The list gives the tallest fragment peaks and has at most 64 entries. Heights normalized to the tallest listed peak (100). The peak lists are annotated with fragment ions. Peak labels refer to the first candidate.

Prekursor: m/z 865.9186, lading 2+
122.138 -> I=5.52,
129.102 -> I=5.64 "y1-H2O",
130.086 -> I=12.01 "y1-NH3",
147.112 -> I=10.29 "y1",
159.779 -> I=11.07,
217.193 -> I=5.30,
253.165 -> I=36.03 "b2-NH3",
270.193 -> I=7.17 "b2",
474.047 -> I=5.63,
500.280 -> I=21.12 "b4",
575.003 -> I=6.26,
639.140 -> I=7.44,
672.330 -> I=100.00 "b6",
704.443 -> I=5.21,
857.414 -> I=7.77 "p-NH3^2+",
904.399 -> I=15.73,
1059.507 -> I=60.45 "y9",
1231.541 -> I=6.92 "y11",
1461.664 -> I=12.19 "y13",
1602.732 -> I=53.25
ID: LRTEGDGVYTLNNEK plus a sodium ion in place of a proton (+21.982 Da), site not determined (possible)

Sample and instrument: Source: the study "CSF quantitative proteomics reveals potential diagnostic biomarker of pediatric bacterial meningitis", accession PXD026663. Organism: Homo sapiens. Experimental condition: material: cerebrospinal fluid. Digestion of the proteins employed trypsin. Tandem mass spectra were obtained on Q Exactive. Fragments with a clear isotope pattern were recalculated as singly charged ions.